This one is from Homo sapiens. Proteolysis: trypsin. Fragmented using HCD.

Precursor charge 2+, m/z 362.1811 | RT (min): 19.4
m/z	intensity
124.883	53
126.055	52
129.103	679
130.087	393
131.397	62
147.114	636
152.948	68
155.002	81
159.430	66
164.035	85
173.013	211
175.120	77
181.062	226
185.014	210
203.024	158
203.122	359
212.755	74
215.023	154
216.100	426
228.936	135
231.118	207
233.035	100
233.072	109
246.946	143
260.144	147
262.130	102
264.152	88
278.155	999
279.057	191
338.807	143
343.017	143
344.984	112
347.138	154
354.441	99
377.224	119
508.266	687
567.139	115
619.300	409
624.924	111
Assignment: SQMVMK (prob. 90%)
Elemental formula: C29H54N8O9S2 | Calculated monoisotopic mass: 722.3455 Da | Mass error: +2.9 ppm | Protein: Aspartate--tRNA ligase, mitochondrial (DARS2, Q6PI48) | Location: 191-196 | Organism: Homo sapiens | Order not fixed by the main ion series: S1-Q2
Labelled peaks:
y2 278.155
y4 508.266
y1-H2O 129.103
y1 147.114
b2 216.100
y5-NH3 619.300
y1-NH3 130.087
MV-CO internal 203.122
MV internal 231.118
b3 347.138
y2-H2O 260.144
y3 377.224